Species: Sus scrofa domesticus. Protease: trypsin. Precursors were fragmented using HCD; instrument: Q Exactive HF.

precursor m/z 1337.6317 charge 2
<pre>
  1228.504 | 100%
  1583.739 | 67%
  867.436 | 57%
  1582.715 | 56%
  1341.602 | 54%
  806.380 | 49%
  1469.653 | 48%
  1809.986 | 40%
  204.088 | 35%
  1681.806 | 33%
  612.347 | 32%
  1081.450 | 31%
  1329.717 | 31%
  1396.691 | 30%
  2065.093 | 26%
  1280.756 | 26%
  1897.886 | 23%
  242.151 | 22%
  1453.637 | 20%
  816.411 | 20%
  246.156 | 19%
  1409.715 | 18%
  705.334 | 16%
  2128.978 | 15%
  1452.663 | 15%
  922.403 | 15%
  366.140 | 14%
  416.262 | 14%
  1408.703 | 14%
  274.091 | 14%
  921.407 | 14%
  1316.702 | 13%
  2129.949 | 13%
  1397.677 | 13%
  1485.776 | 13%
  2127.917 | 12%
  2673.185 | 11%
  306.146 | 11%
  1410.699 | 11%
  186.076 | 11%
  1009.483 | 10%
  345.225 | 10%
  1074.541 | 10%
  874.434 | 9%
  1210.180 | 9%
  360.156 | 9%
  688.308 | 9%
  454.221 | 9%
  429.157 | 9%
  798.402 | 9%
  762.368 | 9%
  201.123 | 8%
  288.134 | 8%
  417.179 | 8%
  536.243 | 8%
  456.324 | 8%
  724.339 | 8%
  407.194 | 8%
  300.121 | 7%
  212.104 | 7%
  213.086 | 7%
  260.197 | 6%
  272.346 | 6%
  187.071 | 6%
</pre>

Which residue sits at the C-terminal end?
R (arginine).

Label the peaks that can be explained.
246.156 is y2+, 345.225 is y3+, 416.262 is y4+, 705.334 is y6+, 806.380 is y7+, 921.407 is y8+, 1081.450 is y9+, 1228.504 is y10+, 1341.602 is y11+, 1469.653 is y12+, 1582.715 is y13+, 1681.806 is y14+, 1897.886 is y16+, 242.151 is b2+, 2129.949 is b18+, 688.308 is y6-NH3+, 288.134 is int. TGF-H2O, 306.146 is int. TGF, 407.194 is int. TGFT, 922.403 is y8+ M+1

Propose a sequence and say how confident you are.
LQTGFTESEVLQIFC[Carbamidomethyl]DTC[Carbamidomethyl]EAVAR (almost certain, 99%)